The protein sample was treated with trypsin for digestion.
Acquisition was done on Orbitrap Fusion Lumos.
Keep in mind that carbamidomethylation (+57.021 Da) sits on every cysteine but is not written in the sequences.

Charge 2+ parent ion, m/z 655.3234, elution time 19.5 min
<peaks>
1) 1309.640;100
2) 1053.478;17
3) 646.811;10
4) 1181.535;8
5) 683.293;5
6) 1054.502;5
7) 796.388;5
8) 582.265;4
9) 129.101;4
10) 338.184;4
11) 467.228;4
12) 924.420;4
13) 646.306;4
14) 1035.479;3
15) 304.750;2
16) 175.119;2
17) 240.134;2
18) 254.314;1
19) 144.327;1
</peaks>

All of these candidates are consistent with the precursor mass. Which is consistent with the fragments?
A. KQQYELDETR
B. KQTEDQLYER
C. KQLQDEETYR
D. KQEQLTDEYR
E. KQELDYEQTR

KQEQLTDEYR, listed as D.

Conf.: high
Fragment ions: 1309.640 (parent), 1053.478 (y8), 646.811 (parent-NH3^2), 1181.535 (y9), 683.293 (y5), 796.388 (y6), 582.265 (y9-H2O^2), 338.184 (y2), 467.228 (y3), 646.306 (parent-H2O^2), 1035.479 (y8-H2O), 175.119 (y1), 240.134 (b2-NH3)